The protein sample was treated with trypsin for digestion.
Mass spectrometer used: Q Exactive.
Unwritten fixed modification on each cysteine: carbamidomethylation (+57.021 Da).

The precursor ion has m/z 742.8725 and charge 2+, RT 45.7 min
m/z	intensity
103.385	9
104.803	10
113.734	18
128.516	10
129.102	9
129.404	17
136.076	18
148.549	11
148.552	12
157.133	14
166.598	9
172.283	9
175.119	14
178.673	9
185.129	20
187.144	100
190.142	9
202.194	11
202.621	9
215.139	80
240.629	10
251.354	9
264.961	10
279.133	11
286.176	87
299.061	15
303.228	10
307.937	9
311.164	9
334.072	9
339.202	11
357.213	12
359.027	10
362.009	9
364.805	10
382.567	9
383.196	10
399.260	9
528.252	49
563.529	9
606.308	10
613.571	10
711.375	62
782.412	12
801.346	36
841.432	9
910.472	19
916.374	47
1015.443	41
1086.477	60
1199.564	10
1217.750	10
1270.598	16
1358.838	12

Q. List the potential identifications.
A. {"TIAIAVDASDHSER": 0.99}

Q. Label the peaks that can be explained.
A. 157.13 internal-IA-CO | 175.12 y1 | 185.13 internal-IA | 187.14 a2 | 215.14 b2 | 286.18 b3 | 399.26 b4 | 528.25 y4 | 801.35 y7 | 916.37 y8 | 1015.44 y9 | 1086.48 y10 | 1199.56 y11 | 1270.60 y12